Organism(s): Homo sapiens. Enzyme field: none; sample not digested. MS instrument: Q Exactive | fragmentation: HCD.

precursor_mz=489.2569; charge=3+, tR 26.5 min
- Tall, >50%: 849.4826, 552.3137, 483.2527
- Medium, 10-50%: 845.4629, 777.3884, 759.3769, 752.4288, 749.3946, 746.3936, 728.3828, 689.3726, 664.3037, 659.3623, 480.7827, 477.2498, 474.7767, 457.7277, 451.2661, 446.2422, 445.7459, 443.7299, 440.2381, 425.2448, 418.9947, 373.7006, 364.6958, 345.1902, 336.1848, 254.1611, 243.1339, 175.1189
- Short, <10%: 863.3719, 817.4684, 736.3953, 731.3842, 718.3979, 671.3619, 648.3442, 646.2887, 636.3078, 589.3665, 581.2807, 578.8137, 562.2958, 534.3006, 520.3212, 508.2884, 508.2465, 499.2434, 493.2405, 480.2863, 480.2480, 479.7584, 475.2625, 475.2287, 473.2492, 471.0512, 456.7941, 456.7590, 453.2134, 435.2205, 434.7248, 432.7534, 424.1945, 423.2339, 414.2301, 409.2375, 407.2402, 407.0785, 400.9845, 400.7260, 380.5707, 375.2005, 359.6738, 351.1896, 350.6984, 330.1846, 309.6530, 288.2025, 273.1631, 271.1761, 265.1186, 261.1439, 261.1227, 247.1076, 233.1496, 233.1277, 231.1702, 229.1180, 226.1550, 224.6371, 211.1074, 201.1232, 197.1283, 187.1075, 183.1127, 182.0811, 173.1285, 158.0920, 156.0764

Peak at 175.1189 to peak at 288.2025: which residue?
The match is leucine or isoleucine (L/I): gap 113.0836, residue mass 113.0841.

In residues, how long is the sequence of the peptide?
Residues: 11.

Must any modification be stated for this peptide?
Negative.

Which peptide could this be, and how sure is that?
EYRQSLHTYLR
Probability correct: 0.99

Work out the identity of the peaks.
175.1189 y1 | 288.2025 y2 | 451.2661 y3 | 552.3137 y4 | 689.3726 y5 | 345.1902 y5++ | 446.2422 y10+++ | 664.3037 b5 | 777.3884 b6 | 457.7277 b7++ | 508.2465 b8++ | 158.0920 y1-NH3 | 271.1761 y2-NH3 | 534.3006 y4-H2O | 671.3619 y5-H2O | 336.1848 y5-H2O++ | 578.8137 y9-NH3++ | 646.2887 b5-H2O | 759.3769 b6-H2O | 499.2434 b8-H2O++ | 265.1186 a2 | 636.3078 a5 | 749.3946 a6 | 483.2527 precursor-H2O+++